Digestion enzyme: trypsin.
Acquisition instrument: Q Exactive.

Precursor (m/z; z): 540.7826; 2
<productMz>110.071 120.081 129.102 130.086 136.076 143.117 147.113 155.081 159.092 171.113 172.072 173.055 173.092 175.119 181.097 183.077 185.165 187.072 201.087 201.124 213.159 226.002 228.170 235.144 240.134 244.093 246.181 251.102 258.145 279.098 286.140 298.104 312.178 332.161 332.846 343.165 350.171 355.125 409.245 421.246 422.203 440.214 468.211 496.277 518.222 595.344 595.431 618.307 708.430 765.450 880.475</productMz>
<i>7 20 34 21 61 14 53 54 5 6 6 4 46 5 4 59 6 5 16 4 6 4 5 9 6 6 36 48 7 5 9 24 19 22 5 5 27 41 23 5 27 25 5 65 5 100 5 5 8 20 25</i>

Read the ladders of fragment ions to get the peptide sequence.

Precursor at m/z 540.7826 and 2+, hence neutral mass 1079.551 Da.

y-ion ladder, read starting at the C-terminus, from H2O plus a proton (19.018):
y1 147.113: +128.095 = K
y2 246.181: +99.068 = V
y3 409.245: +163.064 = Y
y4 496.277: +87.032 = S
y5 595.344: +99.067 = V
y6 708.430: +113.086 = L/I
y7 765.450: +57.020 = G
y8 880.475: +115.025 = D
What remains between the final y ion and the whole peptide (MH+)? 200.08 = maybe A + E; order not shown

From these steps alone: [200.08]DGLVSYVK. Each L may be isoleucine.

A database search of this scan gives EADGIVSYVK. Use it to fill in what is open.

The gap of 200.08 is EA, calculated 200.080.
Peptide mass: 1079.550 Da (calculated).

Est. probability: 99%
Explained peaks: 147.11 = y1+, 246.18 = y2+, 409.25 = y3+, 496.28 = y4+, 595.34 = y5+, 708.43 = y6+, 765.45 = y7+, 880.48 = y8+, 201.09 = b2+, 129.10 = y1-H2O+, 130.09 = y1-NH3+, 228.17 = y2-H2O+, 183.08 = b2-H2O+, 298.10 = b3-H2O+, 355.13 = b4-H2O+, 468.21 = b5-H2O+, 173.09 = a2+, 143.12 = int GI-CO, 171.11 = int GI, 173.06 = int DG, 185.17 = int IV-CO, 187.07 = int AD, 213.16 = int IV, 244.09 = int ADG, 251.10 = int SY, 286.14 = int DGI, 332.16 = int VSY-H2O, 350.17 = int VSY, 136.08 = imm. Y